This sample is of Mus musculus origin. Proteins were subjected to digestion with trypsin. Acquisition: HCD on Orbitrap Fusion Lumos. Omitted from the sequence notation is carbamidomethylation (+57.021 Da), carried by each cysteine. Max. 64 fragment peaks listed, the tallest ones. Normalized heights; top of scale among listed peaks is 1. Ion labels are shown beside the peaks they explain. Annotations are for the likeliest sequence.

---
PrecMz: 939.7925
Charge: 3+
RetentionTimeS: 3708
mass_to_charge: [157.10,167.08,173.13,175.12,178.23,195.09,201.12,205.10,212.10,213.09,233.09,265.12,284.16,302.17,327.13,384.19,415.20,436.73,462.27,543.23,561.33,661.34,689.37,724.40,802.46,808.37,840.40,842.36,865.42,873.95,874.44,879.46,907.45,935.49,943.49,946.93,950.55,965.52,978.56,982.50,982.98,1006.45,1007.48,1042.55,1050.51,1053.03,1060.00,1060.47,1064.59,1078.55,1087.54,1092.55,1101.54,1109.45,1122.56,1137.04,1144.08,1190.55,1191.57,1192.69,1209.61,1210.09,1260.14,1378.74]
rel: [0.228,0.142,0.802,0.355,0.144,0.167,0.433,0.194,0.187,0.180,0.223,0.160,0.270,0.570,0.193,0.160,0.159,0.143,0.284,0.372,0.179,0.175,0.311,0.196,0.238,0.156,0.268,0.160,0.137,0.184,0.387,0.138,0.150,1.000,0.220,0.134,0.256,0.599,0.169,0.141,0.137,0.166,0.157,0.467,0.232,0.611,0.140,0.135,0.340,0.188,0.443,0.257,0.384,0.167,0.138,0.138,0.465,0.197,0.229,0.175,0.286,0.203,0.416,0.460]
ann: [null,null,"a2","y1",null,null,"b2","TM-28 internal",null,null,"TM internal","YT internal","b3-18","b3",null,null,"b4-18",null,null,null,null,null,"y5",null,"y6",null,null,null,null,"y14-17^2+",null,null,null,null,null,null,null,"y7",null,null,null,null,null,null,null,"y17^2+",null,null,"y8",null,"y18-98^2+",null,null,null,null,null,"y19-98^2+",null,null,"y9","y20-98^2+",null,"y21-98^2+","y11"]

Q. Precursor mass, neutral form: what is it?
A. A neutral mass of 2816.356 Da follows from (m/z − 1.00728) × 3.

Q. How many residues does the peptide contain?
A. It has 23 residues.

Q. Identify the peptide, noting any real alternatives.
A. TVTMIS[Phospho]PEDEQKGEKVYLYTHLR
Match probability: 0.99
Alternatives: -
Probably co-isolated: HGGYQPSDEHKTDLNPDNLQGGDDLDPNYVLSSR [z=4] - 195.09 (b2); 462.27 (y4); 543.23 (b5); 561.33 (y5); 724.40 (y6); 935.49 (y8)